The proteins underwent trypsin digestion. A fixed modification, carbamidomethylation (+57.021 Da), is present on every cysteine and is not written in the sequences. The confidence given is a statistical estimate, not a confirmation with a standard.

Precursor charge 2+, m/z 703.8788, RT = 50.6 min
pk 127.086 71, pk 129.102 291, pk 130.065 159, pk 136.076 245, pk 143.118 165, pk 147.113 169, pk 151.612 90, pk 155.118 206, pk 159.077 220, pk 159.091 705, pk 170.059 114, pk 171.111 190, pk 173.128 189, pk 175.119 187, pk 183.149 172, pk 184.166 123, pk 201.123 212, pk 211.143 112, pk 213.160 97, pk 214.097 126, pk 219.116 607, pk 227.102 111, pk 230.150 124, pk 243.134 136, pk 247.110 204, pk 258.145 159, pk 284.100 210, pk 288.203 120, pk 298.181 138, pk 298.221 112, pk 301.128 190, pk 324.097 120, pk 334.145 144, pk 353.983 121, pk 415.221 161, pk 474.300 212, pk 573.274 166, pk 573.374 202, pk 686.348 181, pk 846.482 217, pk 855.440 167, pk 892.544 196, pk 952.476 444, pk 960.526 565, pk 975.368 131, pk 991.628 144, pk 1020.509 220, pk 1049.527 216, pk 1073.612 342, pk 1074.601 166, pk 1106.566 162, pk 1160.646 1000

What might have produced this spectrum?
M(ox)VSLNCIVSVLR
Assignment confidence: secure, 99%

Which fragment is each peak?
175.119  y1
219.116  a2
247.110  b2
288.203  y2
334.145  b3
474.300  y4
573.374  y5
846.482  y7
960.526  y8
1073.612  y9
1160.646  y10

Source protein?
ADP-ribosylation factor guanine nucleotide-exchange factor SEC7 (SEC7, P11075), residues 734 to 745.